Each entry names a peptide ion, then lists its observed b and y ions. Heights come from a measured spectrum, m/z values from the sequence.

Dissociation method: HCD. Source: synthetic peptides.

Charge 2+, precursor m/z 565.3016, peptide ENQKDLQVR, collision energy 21
	175.119;4880 y1
	372.151;1908 b3
	402.246;2152 y3
	443.759;4375 y7(2+)
	500.780;9146 y8(2+)
	515.330;7432 y4
	615.273;2803 b5
	630.357;10000 y5
	758.452;5918 y6

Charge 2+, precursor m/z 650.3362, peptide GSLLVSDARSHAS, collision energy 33
	106.050;75 y1
	145.061;198 b2
	177.087;238 y2
	258.145;5112 b3
	314.146;293 y3
	314.662;76 y6(2+)
	371.229;3486 b4
	372.175;42 y7(2+)
	401.178;296 y4
	415.691;367 y8(2+)
	465.225;1114 y9(2+)
	470.297;505 b5
	521.767;1327 y10(2+)
	557.279;355 y5
	562.296;1058 b11(2+)
	578.309;568 y11(2+)
	597.815;681 b12(2+)
	621.826;178 y12(2+)
	628.316;4631 y6
	672.356;55 b7
	743.343;1896 y7
	830.375;10000 y8
	899.495;267 b9
	929.444;8755 y9
	986.527;389 b10
	1042.528;2385 y10
	1123.585;193 b11
	1155.612;126 y11

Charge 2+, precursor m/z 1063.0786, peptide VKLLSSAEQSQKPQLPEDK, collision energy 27
	488.235;10000 y4
	601.319;1033 y5
	826.430;7153 y7
	828.483;1544 b8
	836.413;879 y15(2+)
	892.955;1879 y16(2+)
	932.512;1677 b17(2+)
	949.497;2639 y17(2+)
	954.525;1892 y8
	956.541;953 b9
	990.026;3320 b18(2+)
	1169.616;1338 y10
	1171.632;1838 b11
	1297.675;1490 y11
	1299.727;3333 b12
	1426.717;1707 y12
	1497.754;1425 y13
	1637.922;4612 b15
	1671.818;1912 y15

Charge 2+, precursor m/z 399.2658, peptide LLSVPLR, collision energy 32
	175.119;1099 y1
	227.175;893 b2
	288.203;32 y2
	314.207;202 b3
	385.256;2157 y3
	484.324;675 y4
	571.356;10000 y5
	684.440;1786 y6

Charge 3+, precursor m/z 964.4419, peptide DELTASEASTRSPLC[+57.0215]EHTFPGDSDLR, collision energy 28
	175.119;948 y1
	245.077;5020 b2
	288.203;10000 y2
	358.161;2318 b3
	490.262;1437 y4
	572.773;1194 y10(2+)
	759.363;7290 y7
	906.432;3921 y8
	942.923;1085 b17(2+)
	993.447;1224 b18(2+)
	1007.479;2998 y9
	1073.503;2356 y19(2+)
	1138.024;1672 y20(2+)
	1144.538;1167 y10
	1181.540;4751 y21(2+)
	1201.532;1703 b22(2+)
	1217.059;3167 y22(2+)
	1267.582;4822 y23(2+)
	1302.561;2922 b24(2+)

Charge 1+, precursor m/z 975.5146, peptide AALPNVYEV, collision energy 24
	256.166;140 b3
	353.218;118 b4
	467.261;425 b5
	509.261;123 y4
	566.330;5410 b6
	623.304;82 y5
	720.356;10000 y6
	729.393;3755 b7
	833.440;1748 y7
	858.436;3103 b8

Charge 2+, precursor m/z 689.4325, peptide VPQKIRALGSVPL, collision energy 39
	132.102;70 y1
	197.128;366 b2
	229.155;10000 y2
	325.187;143 b3
	328.223;100 y3
	453.282;301 b4
	453.798;119 b8(2+)
	463.295;44 y9(2+)
	482.309;95 b9(2+)
	525.825;570 b10(2+)
	566.366;186 b5
	575.359;67 b11(2+)
	722.467;226 b6
	793.504;94 b7
	812.499;216 y8
	906.588;106 b8
	925.583;566 y9
	963.610;142 b9
	1050.642;1818 b10
	1053.678;325 y10
	1149.710;845 b11
	1181.736;389 y11
	1278.789;135 y12